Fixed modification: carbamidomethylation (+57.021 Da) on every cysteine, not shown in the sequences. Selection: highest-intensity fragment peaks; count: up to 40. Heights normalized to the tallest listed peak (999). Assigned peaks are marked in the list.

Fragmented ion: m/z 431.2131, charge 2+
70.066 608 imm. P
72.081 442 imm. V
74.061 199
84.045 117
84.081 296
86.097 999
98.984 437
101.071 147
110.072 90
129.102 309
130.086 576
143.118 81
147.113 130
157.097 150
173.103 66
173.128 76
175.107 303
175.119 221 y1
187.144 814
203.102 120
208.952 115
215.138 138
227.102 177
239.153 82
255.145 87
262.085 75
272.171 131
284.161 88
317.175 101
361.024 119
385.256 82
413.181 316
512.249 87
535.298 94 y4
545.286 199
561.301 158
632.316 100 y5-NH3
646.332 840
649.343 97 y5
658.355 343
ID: DPNNVFR 98%
Modified residues: none
Molecular formula: C37H56N12O12
Error: -2.8 ppm
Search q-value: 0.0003
Measured neutral mass: 860.412 Da

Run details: Derived from Schistosoma mansoni. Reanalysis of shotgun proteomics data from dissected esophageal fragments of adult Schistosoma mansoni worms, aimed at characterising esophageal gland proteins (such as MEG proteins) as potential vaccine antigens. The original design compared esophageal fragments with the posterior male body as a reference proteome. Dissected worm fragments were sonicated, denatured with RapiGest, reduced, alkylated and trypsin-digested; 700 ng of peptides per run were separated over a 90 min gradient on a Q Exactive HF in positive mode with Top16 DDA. Protease: trypsin. Run on Q Exactive HF.